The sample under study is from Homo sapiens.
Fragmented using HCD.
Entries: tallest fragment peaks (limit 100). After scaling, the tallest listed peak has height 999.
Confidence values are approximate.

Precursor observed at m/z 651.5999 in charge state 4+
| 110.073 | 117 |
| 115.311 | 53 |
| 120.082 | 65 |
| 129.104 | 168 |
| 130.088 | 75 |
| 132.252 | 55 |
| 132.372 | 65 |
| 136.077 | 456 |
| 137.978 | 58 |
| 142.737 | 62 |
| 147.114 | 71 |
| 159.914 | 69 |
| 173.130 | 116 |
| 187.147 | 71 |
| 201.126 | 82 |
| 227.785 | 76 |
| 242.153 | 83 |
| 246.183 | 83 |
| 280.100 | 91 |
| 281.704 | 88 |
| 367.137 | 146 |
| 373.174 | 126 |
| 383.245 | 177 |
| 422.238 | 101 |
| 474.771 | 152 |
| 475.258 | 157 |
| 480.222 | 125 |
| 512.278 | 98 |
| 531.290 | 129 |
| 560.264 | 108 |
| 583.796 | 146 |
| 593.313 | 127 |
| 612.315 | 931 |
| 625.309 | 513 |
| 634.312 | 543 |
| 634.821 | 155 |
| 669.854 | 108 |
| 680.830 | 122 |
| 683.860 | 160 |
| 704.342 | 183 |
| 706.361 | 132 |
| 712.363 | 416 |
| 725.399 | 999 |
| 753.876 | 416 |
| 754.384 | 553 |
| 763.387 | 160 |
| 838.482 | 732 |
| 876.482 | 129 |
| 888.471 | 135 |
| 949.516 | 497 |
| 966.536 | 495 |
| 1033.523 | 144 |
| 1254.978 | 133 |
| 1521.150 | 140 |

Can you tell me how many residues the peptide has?
The peptide has 22 residues.

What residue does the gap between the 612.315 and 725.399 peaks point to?
The spacing of 113.084 matches leucine or isoleucine (L/I), whose residue mass is 113.084.

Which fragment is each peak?
mz,ion
110.07,imm. H
120.08,imm. F
129.10,y1-18
130.09,y1-17
136.08,imm. Y
147.11,y1
173.13,int. TV-28
201.13,int. TV
242.15,int. IQ
246.18,y2
367.14,int. NDH
373.17,int. DTVG
383.25,y3
474.77,y8-18(2+)
475.26,y8-17(2+)
480.22,int. INDH
583.80,b9(2+)
612.32,y5
625.31,b10-18(2+)
634.31,b10(2+)
683.86,b11(2+)
712.36,b12(2+)
725.40,y6
753.88,b13-18(2+)
754.38,b13-18(2+) iso1
838.48,y7
888.47,b7
949.52,y8-17
966.54,y8
1033.52,b8-18

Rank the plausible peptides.
KLFHTNFYDTVGTIQLINDHVK
ID confidence: confident

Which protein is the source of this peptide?
Kallistatin (SERPINA4, P29622), residues 166 to 187.